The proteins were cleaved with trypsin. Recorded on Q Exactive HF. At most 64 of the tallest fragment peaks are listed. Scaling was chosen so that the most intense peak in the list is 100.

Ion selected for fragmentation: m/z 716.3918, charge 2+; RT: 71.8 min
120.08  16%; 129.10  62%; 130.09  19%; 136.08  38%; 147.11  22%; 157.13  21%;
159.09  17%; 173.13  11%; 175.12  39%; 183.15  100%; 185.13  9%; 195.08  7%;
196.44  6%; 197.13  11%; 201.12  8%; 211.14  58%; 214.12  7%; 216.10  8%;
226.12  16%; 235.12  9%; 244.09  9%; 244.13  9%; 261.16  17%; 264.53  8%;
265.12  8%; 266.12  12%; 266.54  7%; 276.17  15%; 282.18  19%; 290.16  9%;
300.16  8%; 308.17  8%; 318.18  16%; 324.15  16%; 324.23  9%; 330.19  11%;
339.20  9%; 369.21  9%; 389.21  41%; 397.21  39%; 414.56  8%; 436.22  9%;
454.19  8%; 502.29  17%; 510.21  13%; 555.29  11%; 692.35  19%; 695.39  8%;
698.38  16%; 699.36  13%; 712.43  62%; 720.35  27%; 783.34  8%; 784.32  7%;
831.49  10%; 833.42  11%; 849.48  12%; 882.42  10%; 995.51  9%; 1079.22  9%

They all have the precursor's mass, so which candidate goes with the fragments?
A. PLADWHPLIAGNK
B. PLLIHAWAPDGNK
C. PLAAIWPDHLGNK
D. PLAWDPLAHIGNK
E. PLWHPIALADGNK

A = PLADWHPLIAGNK. b and y ions matched to peaks: 10 for A, 6 for B, 5 for C, 6 for D and 4 for E.

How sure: 99%
Ions assigned:
a2	183.15
y7	712.43
y1-H2O	129.10
b2	211.14
y4	389.21
b4	397.21
b6	720.35
y1	147.11
int(LA-CO)	157.13
b3	282.18
a6	692.35
y1-NH3	130.09
imm W	159.09
y5	502.29
y2	261.16
y3	318.18
int(WH)	324.15
int(ADWH)	510.21
int(LA)	185.13
y2-NH3	244.13
int(HP)	235.12
a4	369.21
int(LAD)	300.16